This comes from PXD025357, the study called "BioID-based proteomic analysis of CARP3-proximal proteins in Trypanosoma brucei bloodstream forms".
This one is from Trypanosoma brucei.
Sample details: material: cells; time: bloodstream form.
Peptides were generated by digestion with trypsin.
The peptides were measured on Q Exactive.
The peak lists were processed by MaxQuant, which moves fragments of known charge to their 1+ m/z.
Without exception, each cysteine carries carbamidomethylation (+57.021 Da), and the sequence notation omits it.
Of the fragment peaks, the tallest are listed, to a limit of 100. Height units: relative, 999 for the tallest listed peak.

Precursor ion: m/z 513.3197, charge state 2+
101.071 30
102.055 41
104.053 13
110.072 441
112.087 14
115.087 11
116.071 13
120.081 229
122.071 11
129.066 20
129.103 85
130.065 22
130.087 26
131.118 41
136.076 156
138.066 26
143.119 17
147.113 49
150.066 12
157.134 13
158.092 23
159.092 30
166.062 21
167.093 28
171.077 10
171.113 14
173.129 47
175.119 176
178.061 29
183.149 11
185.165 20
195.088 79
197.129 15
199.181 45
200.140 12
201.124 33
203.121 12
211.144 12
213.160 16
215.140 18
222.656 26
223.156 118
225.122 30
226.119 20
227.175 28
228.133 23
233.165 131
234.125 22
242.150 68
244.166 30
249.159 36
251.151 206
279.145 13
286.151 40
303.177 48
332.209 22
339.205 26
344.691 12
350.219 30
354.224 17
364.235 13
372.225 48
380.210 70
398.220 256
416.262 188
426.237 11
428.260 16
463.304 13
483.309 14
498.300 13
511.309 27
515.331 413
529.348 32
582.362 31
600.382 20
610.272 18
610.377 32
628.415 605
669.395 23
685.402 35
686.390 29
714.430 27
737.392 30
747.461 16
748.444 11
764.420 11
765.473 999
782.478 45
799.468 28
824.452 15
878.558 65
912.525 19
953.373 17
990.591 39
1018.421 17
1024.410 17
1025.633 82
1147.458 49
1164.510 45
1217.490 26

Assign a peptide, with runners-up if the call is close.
{"FLHLVLQR": 0.90}

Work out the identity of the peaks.
101.071  imm(Q)
110.072  imm(H)
112.087  imm(R-17)
120.081  imm(F)
158.092  y1-17
175.119  y1
185.165  LV-28 internal
213.160  LV internal
223.156  LH-28 internal
233.165  a2
242.150  LQ internal
251.151  LH internal
286.151  y2-17
303.177  y2
350.219  HLV internal
364.235  LHL internal
380.210  b3-18
398.220  b3
416.262  y3
463.304  LHLV internal
483.309  a4
498.300  y4-17
511.309  b4
515.331  y4
610.377  b5
628.415  y5
748.444  y6-17
765.473  y6
878.558  y7
1025.633  parent

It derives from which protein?
adenylate cyclase (Tb07.2F2.260, Q57VK6), residues 606 to 613; number of other genes with the same peptide: 1.